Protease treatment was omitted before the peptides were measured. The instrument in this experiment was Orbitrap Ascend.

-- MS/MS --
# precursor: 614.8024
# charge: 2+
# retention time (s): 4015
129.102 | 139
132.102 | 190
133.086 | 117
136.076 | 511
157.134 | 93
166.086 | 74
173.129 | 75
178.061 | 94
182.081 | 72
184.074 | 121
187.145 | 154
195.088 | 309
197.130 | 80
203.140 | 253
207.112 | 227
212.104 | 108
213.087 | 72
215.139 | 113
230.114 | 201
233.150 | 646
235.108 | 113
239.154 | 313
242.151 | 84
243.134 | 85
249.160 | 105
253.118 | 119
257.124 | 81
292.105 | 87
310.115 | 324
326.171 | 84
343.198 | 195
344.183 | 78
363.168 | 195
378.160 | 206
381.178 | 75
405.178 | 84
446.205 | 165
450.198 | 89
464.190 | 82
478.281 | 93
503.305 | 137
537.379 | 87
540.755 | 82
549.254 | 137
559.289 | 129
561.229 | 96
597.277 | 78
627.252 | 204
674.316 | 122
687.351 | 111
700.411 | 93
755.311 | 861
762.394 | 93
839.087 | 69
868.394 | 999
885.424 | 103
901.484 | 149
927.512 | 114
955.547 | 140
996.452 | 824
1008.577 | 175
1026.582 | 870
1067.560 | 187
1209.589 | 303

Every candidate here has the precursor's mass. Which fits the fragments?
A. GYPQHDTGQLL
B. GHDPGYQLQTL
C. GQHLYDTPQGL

Selected: B, GHDPGYQLQTL. Matched b and y ions by option: 3 for A, 11 for B and 2 for C.

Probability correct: 0.99
Peak identities: 868.394 = b8, 755.311 = b7, 996.452 = b9, 233.150 = y2, 136.076 = immonium Y, 310.115 = b3, 195.088 = b2, 378.160 = b7(2+), 627.252 = b6, 230.114 = internal QT, 343.198 = y3-H2O, 132.102 = y1, 446.205 = internal PGYQ, 901.484 = y8-H2O, 549.254 = b10(2+), 559.289 = internal PGYQL, 215.139 = y2-H2O, 687.351 = internal PGYQLQ, 212.104 = internal QT-H2O, 292.105 = b3-H2O, 242.151 = internal QL, 464.190 = b5, 344.183 = y3-NH3, 213.087 = internal DP